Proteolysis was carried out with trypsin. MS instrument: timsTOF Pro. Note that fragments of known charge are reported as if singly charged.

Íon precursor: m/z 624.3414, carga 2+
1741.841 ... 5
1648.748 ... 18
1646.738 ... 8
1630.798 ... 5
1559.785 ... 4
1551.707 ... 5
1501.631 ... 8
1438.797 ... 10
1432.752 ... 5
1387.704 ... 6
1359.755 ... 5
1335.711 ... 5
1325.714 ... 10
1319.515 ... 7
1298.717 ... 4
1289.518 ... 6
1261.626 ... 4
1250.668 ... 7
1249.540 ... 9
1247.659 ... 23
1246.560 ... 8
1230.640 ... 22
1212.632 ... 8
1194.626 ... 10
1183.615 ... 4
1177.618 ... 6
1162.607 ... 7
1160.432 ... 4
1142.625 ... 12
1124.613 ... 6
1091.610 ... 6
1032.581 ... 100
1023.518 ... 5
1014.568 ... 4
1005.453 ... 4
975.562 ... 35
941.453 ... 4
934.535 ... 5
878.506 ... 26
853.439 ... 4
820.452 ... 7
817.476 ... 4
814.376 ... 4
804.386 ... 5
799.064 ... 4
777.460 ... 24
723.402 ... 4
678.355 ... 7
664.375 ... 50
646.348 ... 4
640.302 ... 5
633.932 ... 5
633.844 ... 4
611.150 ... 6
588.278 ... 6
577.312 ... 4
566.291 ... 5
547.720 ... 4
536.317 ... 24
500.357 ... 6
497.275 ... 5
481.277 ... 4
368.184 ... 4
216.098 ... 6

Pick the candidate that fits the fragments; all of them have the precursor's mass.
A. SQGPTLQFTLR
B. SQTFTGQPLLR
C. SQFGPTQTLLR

Chosen: A (SQGPTLQFTLR).

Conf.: near certain, 99%
Fragment ions: 216.098 b2, 536.317 y4, 566.291 b6-H2O, 664.375 y5, 777.460 y6, 878.506 y7, 975.562 y8, 1014.568 y9-H2O, 1032.581 y9, 1142.625 y10-H2O